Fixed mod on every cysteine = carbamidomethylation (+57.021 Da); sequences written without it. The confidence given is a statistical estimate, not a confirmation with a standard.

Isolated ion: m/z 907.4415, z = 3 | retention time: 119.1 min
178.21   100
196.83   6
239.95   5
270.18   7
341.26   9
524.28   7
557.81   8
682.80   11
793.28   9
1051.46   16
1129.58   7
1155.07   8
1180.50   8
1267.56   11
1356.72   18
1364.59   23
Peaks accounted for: 524.28 (y4), 1051.46 (y8), 1180.50 (y9), 1364.59 (y11), 682.80 (y11^2), 341.26 (b3), 557.81 (b9^2), 1356.72 (b11)
Proposed peptides:
1. VKLVFQHFDLEPSEGCFYDYVK (prob. 0.90)
Elemental formula: C128H182N28O36S; Calculated monoisotopic mass: 2719.2992 Da; Matched intensity: 40%; Backbone bonds with an ion: 6 of 21; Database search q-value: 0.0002

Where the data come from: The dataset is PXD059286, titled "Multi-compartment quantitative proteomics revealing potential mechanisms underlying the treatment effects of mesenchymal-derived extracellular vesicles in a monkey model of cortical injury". Taxonomy: Macaca mulatta. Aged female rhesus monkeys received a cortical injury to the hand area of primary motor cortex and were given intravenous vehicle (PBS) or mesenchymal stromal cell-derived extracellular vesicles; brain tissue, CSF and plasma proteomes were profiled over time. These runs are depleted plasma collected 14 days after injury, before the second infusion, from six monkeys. The sample: material: depleted plasma; health: cortical injury of primary motor cortex; time: 14 days after injury (before second infusion). Protease used: trypsin. Fragmentation was carried out by HCD, with Orbitrap Fusion Lumos as the instrument.